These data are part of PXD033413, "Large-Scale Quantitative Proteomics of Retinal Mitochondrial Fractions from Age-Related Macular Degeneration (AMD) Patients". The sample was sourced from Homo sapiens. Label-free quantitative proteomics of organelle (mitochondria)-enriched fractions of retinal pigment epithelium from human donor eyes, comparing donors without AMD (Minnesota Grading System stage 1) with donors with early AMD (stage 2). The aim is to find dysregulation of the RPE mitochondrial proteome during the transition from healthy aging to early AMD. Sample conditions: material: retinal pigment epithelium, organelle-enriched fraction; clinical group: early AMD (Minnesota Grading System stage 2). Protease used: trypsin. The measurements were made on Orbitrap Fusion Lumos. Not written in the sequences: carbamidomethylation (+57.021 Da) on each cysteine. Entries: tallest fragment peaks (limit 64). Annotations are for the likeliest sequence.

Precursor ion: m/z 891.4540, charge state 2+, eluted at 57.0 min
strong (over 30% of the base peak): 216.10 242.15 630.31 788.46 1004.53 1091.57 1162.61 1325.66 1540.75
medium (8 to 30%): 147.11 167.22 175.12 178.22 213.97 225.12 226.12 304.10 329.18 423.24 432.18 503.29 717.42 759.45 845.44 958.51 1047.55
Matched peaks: 175.12 y1 +R | 503.29 y4 +SQL | 717.42 y6 +TI | 788.46 y7 +A | 1004.53 y9 +SE | 1091.57 y10 +S | 1162.61 y11 +A | 1325.66 y12 +Y | 1540.75 y14 +SQ | 242.15 b2 +LQ | 329.18 b3 +S | 225.12 b2-NH3 | 216.10 QS internal
Candidate: LQSQYASSEATISQLR
Certainty: confident
Modified residues: none
Elemental formula: C75H124N22O28
Precursor mass error: -1.2 ppm
Intensity explained: 75%
Source protein: Early endosome antigen 1 (EEA1, Q15075)
Protein positions: 258-273
Observed mass: 1780.893 Da
Order taken from the database: L1-Q2, S8-E9, T11-I12, S13-L15